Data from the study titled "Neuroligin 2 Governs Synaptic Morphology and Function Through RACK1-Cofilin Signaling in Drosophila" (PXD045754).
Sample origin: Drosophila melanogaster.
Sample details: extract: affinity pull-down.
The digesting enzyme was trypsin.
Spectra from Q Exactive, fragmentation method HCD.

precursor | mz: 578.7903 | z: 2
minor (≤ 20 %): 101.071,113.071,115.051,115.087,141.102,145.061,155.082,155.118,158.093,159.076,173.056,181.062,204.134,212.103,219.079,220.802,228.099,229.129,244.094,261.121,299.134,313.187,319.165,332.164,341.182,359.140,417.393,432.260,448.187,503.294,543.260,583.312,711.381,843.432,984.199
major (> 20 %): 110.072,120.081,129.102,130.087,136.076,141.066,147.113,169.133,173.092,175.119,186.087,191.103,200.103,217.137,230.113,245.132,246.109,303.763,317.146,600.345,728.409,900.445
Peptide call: GGAAGDQPASGLR
ID confidence: near certain
Other candidates: none
PTMs: none
Monoisotopic mass: 1155.5632 Da
Cleavages seen: 9 of 12
Annotation: 175.119 y1, 432.260 y4, 503.294 y5, 600.345 y6, 728.409 y7, 843.432 y8, 900.445 y9, 115.051 b2, 186.087 b3, 583.312 y6-NH3, 711.381 y7-NH3, 158.093 a3, 200.103 internal GAA, 244.094 internal AGD, 101.071 imm(Q)